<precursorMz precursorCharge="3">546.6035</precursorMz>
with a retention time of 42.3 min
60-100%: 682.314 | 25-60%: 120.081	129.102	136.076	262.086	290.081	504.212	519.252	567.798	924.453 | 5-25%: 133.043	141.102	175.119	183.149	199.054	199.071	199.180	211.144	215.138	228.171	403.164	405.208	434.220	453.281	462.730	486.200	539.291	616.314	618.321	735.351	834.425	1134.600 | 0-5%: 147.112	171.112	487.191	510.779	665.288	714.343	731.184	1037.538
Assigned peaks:
y1: 175.119
y3: 405.208
y4: 519.252
y5: 682.314
y6: 924.453
y6²⁺: 462.730
y7: 1037.538
y8²⁺: 567.798
y9²⁺: 618.321
b2: 290.081
b3: 403.164
b4: 504.212
b6: 714.343
y5-NH3: 665.288
b4-H2O: 486.200
a1: 133.043
a2: 262.086
PL-CO internal: 183.149
PL internal: 211.144
LT internal: 215.138
PLK[GG] internal: 453.281
Y immonium: 136.076
First choice: C[Carbamidomethyl]ELTPLK[GG]YNTER
Probability correct: 0.99
Theoretical neutral mass: 1636.7879 Da; Matched intensity: 74%; Bonds covered: 9 of 11; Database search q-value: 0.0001; Species: Mus musculus; Observed mass: 1636.789 Da

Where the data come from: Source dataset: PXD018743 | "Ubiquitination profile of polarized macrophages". Organism of origin: Mus musculus. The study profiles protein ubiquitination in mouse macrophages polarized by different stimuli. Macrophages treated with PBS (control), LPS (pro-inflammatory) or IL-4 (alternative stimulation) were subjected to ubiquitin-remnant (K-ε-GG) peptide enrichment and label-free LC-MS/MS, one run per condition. Sample conditions: material: macrophages; treatment: vehicle (PBS); extract: K-ε-GG ubiquitin remnant peptide enrichment. Enzymatic digestion was performed using trypsin. The fragmentation method was HCD, and the measurements were made on Q Exactive.